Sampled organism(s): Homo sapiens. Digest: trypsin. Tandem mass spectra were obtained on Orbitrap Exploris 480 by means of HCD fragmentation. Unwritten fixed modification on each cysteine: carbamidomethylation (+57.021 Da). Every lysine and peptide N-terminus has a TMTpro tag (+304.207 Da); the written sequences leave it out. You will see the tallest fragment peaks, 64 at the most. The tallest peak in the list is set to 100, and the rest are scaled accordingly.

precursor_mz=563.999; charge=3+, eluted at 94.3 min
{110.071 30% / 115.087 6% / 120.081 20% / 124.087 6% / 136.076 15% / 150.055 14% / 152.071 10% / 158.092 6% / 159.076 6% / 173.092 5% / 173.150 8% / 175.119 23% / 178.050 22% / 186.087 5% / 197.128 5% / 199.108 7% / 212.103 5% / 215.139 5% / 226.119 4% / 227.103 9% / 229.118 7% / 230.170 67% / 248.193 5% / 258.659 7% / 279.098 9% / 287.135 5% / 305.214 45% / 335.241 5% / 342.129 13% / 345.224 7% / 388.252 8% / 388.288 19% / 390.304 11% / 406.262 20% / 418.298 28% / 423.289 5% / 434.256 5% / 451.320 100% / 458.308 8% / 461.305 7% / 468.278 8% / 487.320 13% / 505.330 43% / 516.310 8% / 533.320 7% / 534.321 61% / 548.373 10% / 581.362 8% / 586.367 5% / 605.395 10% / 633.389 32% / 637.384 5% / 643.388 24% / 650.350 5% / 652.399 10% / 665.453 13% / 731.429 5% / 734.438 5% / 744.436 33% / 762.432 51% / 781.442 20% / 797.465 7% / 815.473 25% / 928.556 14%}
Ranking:
#1 TQVELATGQLGLR | confident
Molecular formula: C67[13C]7H129N19[15N]2O23 | Theoretical neutral mass: 1688.9746 Da | Explained intensity: 38% | Bonds covered: 11 of 12 | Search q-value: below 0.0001 | From protein: DDB1- and CUL4-associated factor 11 (DCAF11, Q8TEB1) | Species: Homo sapiens | Precursor neutral mass: 1688.975 Da | Residues whose order the peaks leave open: G11-L12
Fragment ions: 175.12 (y1) | 345.22 (y3) | 458.31 (y4) | 586.37 (y5) | 643.39 (y6) | 744.44 (y7) | 815.47 (y8) | 928.56 (y9) | 406.26 (b1) | 534.32 (b2) | 633.39 (b3) | 762.43 (b4) | 158.09 (y1-NH3) | 797.47 (y8-H2O) | 516.31 (b2-H2O) | 605.40 (a3) | 734.44 (a4) | 287.14 (TGQ internal) | 305.21 (tag ion)